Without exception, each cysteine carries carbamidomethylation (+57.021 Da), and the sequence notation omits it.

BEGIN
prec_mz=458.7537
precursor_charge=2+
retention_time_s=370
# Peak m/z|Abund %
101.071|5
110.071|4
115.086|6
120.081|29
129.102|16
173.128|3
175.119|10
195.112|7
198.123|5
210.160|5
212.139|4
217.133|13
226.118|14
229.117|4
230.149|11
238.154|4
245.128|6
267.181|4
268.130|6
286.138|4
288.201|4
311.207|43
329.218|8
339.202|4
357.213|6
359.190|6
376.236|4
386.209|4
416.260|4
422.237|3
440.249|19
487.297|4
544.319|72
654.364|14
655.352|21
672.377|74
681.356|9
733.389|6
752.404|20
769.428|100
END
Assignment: FPQGAQLR
Conf.: 99%
Calculated monoisotopic mass: 915.4926 Da
Matched intensity: 65%
Cleavages seen: 7 of 7
Order not fixed by the main ion series: none
Identified fragments: 175.12 is y1; 288.20 is y2; 416.26 is y3; 487.30 is y4; 544.32 is y5; 672.38 is y6; 769.43 is y7; 245.13 is b2; 655.35 is y6-NH3; 752.40 is y7-NH3; 217.13 is a2; 198.12 is internal PQ-CO; 226.12 is internal PQ; 101.07 is imm. Q; 120.08 is imm. F

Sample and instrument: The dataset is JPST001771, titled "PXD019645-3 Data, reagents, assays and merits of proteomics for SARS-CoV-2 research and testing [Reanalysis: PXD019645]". Sample conditions: material: cells. Digestion was done with trypsin. Instrument | Orbitrap Fusion Lumos.